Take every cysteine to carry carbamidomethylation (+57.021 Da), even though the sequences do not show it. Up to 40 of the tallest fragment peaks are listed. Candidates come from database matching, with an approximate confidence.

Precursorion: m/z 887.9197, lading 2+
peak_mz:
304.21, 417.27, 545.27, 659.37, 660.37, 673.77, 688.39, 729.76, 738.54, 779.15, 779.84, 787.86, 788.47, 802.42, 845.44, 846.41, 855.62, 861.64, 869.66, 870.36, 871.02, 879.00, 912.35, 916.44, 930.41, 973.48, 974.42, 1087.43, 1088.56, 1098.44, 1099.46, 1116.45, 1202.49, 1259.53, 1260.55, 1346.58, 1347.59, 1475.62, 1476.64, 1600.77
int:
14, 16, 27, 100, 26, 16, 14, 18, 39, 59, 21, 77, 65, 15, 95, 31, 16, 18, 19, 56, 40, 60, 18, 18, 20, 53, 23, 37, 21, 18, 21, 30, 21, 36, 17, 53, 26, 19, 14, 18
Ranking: {"TVVESGDNGAWNQLER": "99%"}
Mods: none | Formula: C74H115N23O28 | Theoretical neutral mass: 1773.8282 Da | Error: -1.9 ppm | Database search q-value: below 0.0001 | Precursor neutral mass: 1773.825 Da | Order taken from the database: T1-V2
Peak assignments: y2 at 304.21, y3 at 417.27, y4 at 545.27, y5 at 659.37, y5+i at 660.37, y12^2 at 673.77, b7 at 688.39, y13^2 at 738.54, y14^2 at 787.86, b8 at 802.42, y6 at 845.44, y6+i at 846.41, prec-H2O^2 at 879.00, b10-H2O at 912.35, y7 at 916.44, b10 at 930.41, y8 at 973.48, y8+i at 974.42, y9 at 1087.43, y9+i at 1088.56, b11-H2O at 1098.44, b11-NH3 at 1099.46, b11 at 1116.45, y10 at 1202.49, y11 at 1259.53, y11+i at 1260.55, y12 at 1346.58, y12+i at 1347.59, y13 at 1475.62, y13+i at 1476.64, b15 at 1600.77

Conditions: The sample originates from Magallana gigas. The sample: material: gill mitochondria; extract: phosphoprotein-enriched mitochondrial proteins. Digestion of the proteins employed trypsin. MS2 resolution: low (0.5 m/z tolerance).